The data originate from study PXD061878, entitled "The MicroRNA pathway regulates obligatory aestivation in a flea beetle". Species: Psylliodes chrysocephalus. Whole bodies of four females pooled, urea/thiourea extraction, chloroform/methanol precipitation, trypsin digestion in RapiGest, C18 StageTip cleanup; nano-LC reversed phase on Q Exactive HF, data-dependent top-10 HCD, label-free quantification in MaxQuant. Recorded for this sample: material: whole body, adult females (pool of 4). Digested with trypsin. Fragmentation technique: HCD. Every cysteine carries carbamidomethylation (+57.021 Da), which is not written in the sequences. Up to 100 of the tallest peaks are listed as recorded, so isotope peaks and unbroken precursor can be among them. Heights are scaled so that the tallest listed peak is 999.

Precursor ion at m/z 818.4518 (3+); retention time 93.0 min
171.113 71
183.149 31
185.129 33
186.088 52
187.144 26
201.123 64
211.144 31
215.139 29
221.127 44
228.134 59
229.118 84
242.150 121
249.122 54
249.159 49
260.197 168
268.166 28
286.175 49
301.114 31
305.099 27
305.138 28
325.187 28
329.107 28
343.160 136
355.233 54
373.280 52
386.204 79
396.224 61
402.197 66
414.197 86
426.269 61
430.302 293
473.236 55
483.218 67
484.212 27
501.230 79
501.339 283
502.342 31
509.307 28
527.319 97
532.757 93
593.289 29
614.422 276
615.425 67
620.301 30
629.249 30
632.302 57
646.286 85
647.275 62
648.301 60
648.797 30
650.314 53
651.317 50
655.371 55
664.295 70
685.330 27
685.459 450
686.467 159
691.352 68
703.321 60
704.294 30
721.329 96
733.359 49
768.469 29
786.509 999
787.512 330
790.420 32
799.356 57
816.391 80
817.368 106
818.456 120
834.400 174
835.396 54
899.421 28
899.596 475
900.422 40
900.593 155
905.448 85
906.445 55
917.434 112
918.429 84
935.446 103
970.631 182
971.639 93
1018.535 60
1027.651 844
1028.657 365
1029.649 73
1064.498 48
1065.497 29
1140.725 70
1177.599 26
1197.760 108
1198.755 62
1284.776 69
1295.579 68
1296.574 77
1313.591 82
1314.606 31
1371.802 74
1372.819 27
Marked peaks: 786.509 (y8), 1027.651 (y11), 899.596 (y9), 685.459 (y7), 1028.657 (y11 13C), 787.512 (y8 13C), 430.302 (y4), 501.339 (y5), 614.422 (y6), 970.631 (y10), 834.400 (b8), 260.197 (y2), 686.467 (y7 13C), 900.593 (y9 13C), 343.160 (b3), 242.150 (internal-LGA), 917.434 (b9-H2O), 1197.760 (y13), 935.446 (b9), 971.639 (y10 13C), 414.197 (b4), 646.286 (b6-H2O), 229.118 (b2), 1313.591 (b13), 816.391 (b8-H2O), 501.230 (b5), 386.204 (a4), 1296.574 (b13-NH3), 171.113 (internal-GL), 664.295 (b6), 1140.725 (y12), 1284.776 (y14), 1295.579 (b13-H2O), 483.218 (b5-H2O), 615.425 (y6 13C), 201.123 (a2), 647.275 (b6-NH3), 1198.755 (y13 13C), 228.134 (internal-GLG), 473.236 (a5), 249.122 (internal-TF), 355.233 (internal-LGAI), 186.088 (internal-NA), 373.280 (y3), 286.175 (internal-AIT), 1064.498 (b10-H2O), 221.127 (internal-TF-CO), 185.129 (internal-AI), 502.342 (y5 13C), 301.114 (internal-DNA), 704.294 (b7-NH3), 215.139 (internal-LT), 1065.497 (b10-H2O 13C), 268.166 (internal-AIT-H2O), 187.144 (y3^2+)
Call: LDNASYGLTFSSGLGAITAIAGLLK, probability 99%
Modifications: none; Precursor error: +5.0 ppm; Backbone bonds with an ion: 20 of 24; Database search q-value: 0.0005; Protein: cystathionine gamma-lyase (PSYICH_LOCUS1397, A0A9P0CIG1); Organism: Psylliodes chrysocephalus; Order not shown by the fragments: L1-D2, G7-L8, F10-S11, L24-K25